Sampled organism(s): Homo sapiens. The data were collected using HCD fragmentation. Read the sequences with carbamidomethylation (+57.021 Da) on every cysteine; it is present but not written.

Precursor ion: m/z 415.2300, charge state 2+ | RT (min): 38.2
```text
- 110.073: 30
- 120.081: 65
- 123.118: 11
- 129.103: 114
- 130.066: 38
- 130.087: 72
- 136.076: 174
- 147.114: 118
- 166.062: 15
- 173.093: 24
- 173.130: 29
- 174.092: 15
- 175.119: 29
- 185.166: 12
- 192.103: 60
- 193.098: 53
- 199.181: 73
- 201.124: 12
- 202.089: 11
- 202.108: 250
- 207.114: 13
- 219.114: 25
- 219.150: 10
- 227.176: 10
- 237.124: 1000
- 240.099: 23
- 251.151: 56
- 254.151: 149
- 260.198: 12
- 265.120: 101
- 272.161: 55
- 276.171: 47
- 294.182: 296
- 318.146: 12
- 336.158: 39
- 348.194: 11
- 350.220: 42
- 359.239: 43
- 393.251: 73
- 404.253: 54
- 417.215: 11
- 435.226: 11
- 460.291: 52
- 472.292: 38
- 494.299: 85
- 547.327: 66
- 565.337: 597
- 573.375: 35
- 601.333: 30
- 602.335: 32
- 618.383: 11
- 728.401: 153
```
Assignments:
- 147.114: y1
- 294.182: y2
- 393.251: y3
- 494.299: y4
- 565.337: y5
- 728.401: y6
- 265.120: b2
- 336.158: b3
- 129.103: y1-H2O
- 130.087: y1-NH3
- 276.171: y2-H2O
- 547.327: y5-H2O
- 318.146: b3-H2O
- 237.124: a2
- 173.093: int AT
- 173.130: int TV-CO
- 201.124: int TV
- 254.151: int ATV-H2O
- 272.161: int ATV
- 348.194: int TVF
- 435.226: int YATV
- 120.081: Imm-F
- 136.076: Imm-Y
Best match: TYATVFK
Estimated confidence: very high, 99%
Mods: none
Elemental formula: C40H60N8O11
Matched intensity: 75%
Bonds covered: 6 of 6
Protein's organism: Homo sapiens
Precursor neutral mass: 828.445 Da